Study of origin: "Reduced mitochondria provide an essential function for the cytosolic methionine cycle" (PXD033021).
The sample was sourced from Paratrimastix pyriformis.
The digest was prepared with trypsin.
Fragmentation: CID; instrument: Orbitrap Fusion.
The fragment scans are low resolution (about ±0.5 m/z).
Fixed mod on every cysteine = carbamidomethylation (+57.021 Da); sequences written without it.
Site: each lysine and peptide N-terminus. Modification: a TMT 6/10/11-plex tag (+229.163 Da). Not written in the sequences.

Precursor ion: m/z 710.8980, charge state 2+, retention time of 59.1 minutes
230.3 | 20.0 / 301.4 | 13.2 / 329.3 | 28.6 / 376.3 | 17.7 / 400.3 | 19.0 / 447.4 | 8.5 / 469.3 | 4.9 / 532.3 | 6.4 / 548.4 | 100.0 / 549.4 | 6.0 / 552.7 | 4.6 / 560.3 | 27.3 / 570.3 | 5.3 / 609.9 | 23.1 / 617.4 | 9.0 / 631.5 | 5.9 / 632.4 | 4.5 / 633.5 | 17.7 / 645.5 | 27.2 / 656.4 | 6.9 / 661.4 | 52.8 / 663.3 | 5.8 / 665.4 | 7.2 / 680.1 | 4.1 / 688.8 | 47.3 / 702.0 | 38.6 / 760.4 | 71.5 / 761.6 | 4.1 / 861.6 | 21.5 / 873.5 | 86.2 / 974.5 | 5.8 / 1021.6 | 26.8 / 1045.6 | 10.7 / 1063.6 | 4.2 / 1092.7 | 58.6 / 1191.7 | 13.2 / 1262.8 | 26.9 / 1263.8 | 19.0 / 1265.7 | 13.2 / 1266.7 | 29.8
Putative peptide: VACTPDTAK
Probability correct: 0.99
PTMs: only the fixed ones
Molecular formula: C55[13C]8H107N13[15N]2O19S
Calculated monoisotopic mass: 1419.7797 Da
Explained intensity: 70%
Bonds covered: 7 of 8
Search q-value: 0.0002
Taxon: Paratrimastix pyriformis
Order not shown by the fragments: P5-D6
Labelled peaks: a1 = 301.4; b1 = 329.3; y1 = 376.3; b2 = 400.3; y2 = 447.4; a3 = 532.3; y3 = 548.4; y3 isotope = 549.4; b3 = 560.3; y4-H2O = 645.5; b4 = 661.4; precursor-H2O++ = 702.0; y5 = 760.4; y5 isotope = 761.6; y6 = 861.6; b6 = 873.5; b7 = 974.5; y7 = 1021.6; b8 = 1045.6; y8 = 1092.7